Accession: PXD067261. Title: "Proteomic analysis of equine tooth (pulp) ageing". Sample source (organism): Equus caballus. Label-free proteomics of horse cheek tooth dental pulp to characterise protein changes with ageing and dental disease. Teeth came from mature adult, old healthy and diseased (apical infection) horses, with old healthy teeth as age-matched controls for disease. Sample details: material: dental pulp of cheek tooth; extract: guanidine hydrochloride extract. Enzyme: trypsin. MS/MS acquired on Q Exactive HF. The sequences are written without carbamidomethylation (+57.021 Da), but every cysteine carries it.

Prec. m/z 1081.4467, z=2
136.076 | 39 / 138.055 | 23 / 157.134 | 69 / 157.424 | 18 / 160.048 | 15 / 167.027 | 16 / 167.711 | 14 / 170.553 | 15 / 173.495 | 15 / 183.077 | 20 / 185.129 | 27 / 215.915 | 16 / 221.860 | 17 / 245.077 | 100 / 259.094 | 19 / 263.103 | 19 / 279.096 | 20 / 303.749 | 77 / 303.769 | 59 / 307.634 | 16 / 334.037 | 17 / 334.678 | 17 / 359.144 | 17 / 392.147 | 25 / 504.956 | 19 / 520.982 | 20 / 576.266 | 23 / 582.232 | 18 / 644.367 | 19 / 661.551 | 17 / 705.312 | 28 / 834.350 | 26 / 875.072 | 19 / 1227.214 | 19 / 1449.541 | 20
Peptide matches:
* AIFDEEEGQDEYDEATMAV | 60%
Neutral mass: 2160.879 Da
Fragment ions:
  136.08 Y immonium
  157.13 a2+
  185.13 b2+
  392.15 internal FDE
  576.27 b5+
  705.31 b6+
  834.35 b7+